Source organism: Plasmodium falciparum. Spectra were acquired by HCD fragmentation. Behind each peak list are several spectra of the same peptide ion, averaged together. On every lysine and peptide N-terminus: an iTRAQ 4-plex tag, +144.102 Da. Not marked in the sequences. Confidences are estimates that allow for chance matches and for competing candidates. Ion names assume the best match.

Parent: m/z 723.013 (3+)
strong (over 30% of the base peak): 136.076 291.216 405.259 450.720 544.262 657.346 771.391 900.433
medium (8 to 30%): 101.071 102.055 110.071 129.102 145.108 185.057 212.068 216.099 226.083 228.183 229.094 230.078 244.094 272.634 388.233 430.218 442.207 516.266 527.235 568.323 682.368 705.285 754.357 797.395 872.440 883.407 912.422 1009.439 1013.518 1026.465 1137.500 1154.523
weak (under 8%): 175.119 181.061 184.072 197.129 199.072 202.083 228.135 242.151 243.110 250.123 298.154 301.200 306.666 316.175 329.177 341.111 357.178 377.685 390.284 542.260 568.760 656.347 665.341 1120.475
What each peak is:
291.216 y1
405.259 y2
568.323 y3
682.368 y4
797.395 y5
912.422 y6
1026.465 y7
1154.523 y8
316.175 b2
430.218 b3
544.262 b4
657.346 b5
771.391 b6
900.433 b7
1013.518 b8
388.233 y2-NH3
665.341 y4-NH3
1009.439 y7-NH3
1137.500 y8-NH3
568.760 y8-H2O++
527.235 b4-NH3
754.357 b6-NH3
883.407 b7-NH3
516.266 a4
872.440 a7
202.083 internal ND-CO
216.099 internal NE-CO
226.083 internal NE-H2O
228.135 internal NI
229.094 internal NN
230.078 internal ND
242.151 internal IQ
243.110 internal QN
244.094 internal NE
357.178 internal INE
101.071 imm. Q
102.055 imm. E
136.076 imm. Y
145.108 whole tag
First choice: GNNNINEIQNDDNYNK
Match probability: 0.99
Modifications: only the fixed ones | Molecular formula: C83[13C]6H139N27[15N]2O34 | Matched intensity: 78% | Residues the ladder does not order: G1-N2